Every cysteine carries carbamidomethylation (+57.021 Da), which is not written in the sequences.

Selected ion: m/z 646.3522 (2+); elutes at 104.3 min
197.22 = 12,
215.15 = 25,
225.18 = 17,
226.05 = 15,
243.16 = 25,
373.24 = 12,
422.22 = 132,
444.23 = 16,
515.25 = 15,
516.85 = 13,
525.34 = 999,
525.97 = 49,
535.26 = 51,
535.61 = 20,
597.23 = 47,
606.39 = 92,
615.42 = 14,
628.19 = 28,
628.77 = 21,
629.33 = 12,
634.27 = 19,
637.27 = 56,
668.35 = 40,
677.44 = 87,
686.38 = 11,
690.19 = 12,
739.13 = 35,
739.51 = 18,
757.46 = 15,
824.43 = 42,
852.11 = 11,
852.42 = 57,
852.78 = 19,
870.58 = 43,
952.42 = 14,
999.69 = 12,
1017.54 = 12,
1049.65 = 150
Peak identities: 422.22 (y3 +FQK), 535.26 (y4 +I), 606.39 (y5 +A), 677.44 (y6 +A), 824.43 (y7 +F), 1049.65 (y9 +PQ), 525.34 (y9++), 243.16 (b2 +EI), 686.38 (b6), 757.46 (b7 +A), 870.58 (b8 +I), 1017.54 (b9 +F), 597.23 (b5-H2O), 668.35 (b6-H2O), 852.42 (b8-H2O), 215.15 (a2), 637.27 (p-H2O++)
Candidates:
* EIPQFAAIFQK 99%
PTMs: none
Chemical formula: C62H94N14O16
Precursor error: -5.7 ppm
Matched intensity: 83%
Stretches of unproven order: E1-I2, P3-Q4, Q10-K11

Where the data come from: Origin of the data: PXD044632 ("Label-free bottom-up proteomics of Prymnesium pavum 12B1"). This sample is of Prymnesium parvum origin. Recorded for this sample: strain: 12B1; material: lyophilized cell pellet; extract: tryptic peptides (urea/SDS lysate). The digest was prepared with trypsin. Peptides were fragmented with CID and the spectra were recorded on Orbitrap Fusion. Fragment masses are of low resolution, good to about 0.5 m/z.